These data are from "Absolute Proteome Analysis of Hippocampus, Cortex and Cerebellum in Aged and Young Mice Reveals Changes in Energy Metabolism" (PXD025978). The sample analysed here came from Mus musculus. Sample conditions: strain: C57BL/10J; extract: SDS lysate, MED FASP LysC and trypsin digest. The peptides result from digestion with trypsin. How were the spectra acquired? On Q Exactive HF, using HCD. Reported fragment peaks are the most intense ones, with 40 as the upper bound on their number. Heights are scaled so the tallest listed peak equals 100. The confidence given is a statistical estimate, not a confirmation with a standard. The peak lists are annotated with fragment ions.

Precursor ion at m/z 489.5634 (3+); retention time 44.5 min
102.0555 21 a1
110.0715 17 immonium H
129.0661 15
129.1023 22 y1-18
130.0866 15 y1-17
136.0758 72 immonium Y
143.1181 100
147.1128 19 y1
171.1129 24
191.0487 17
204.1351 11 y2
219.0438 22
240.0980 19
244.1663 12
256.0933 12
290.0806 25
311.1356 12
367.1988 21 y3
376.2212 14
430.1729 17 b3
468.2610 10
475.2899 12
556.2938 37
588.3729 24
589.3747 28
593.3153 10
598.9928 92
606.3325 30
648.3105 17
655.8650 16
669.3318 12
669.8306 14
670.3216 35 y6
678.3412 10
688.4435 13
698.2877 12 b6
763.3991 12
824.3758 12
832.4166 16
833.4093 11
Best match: EHYPNGVCTVYGK 0.99
Mods: none; Elemental formula: C65H95N17O20S; Backbone bonds with an ion: 6 of 12; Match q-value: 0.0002; Source protein: F-actin-capping protein subunit alpha-2 (Capza2, P47754); Location: 134-146; Precursor neutral mass: 1465.668 Da